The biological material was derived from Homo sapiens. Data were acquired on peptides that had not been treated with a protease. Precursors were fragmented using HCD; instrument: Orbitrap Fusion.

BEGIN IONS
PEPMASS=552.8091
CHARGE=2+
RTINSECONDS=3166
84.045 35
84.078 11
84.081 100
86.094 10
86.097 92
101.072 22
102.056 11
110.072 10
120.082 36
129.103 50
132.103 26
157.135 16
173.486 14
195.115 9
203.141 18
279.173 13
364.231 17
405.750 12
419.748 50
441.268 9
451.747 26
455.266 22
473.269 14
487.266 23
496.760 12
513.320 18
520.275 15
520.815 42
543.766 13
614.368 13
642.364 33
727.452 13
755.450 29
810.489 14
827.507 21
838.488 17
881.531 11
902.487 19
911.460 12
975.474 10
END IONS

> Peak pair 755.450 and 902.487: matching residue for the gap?
The step is 147.037; methionine (M) with oxidation has residue mass 147.035 and matches it.

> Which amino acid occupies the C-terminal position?
Leucine or isoleucine [L/I].

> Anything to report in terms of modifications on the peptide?
Affirmative: oxidation on M7.

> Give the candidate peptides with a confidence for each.
KLRDEIM[Oxidation]AL [99%]

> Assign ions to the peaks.
- 132.10: y1+
- 203.14: y2+
- 513.32: b4+
- 642.36: b5+
- 755.45: b6+
- 902.49: b7+
- 451.75: b7++
- 487.27: b8++
- 838.49: b7-CH4SO+
- 614.37: a5+
- 727.45: a6+
- 520.82: p-CH4SO++
- 84.05: immonium E-H2O
- 84.08: immonium K-NH3
- 86.10: immonium L/I
- 102.06: immonium E

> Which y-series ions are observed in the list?
y1 and y2.

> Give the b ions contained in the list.
b4, b5, b6, b7 and b8.